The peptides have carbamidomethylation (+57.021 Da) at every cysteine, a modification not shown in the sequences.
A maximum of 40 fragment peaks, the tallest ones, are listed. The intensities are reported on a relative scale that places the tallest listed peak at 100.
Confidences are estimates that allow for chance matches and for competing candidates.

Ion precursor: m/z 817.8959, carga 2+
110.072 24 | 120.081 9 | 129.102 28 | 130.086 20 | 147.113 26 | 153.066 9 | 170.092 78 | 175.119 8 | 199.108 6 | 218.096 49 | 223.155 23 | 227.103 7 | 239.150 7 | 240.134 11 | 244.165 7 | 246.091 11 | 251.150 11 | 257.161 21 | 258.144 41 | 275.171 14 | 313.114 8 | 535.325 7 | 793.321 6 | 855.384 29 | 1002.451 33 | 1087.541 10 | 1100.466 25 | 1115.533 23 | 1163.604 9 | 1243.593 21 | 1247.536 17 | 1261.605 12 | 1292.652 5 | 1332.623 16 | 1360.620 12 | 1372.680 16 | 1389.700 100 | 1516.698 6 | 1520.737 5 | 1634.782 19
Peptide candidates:
#1 NMPEEERVDFIQK, probability 99%
Modified residues: none; Cleavages seen: 8 of 12; Organism: Spodoptera frugiperda; Neutral mass: 1633.777 Da; Residues whose order the peaks leave open: E5-D9
Assigned peaks:
110.072 24 ? | 120.081 9 immonium F | 129.102 28 y1-H2O | 130.086 20 y1-NH3 | 147.113 26 y1 | 153.066 9 ? | 170.092 78 ? | 175.119 8 ? | 199.108 6 internal-PE-CO | 218.096 49 a2 | 223.155 23 ? | 227.103 7 internal-PE | 239.150 7 ? | 240.134 11 ? | 244.165 7 ? | 246.091 11 b2 | 251.150 11 ? | 257.161 21 y2-H2O | 258.144 41 y2-NH3 | 275.171 14 y2 | 313.114 8 ? | 535.325 7 y4 | 793.321 6 ? | 855.384 29 ? | 1002.451 33 ? | 1087.541 10 ? | 1100.466 25 b9 | 1115.533 23 ? | 1163.604 9 y9 | 1243.593 21 ? | 1247.536 17 b10 | 1261.605 12 ? | 1292.652 5 y10 | 1332.623 16 a11 | 1360.620 12 b11 | 1372.680 16 y11-NH3 | 1389.700 100 y11 | 1516.698 6 ? | 1520.737 5 y12 | 1634.782 19 prec

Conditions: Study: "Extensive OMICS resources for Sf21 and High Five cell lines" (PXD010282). Species in the dataset: Spodoptera frugiperda and Trichoplusia ni. Recorded for this sample: strain: Sf21; material: cells; extract: tryptic peptides, high pH reversed-phase prefractionated; method: MaxQuant Andromeda peak list, HCD FTMS. Protease: trypsin. The peak lists were processed by MaxQuant, which moves fragments of known charge to their 1+ m/z.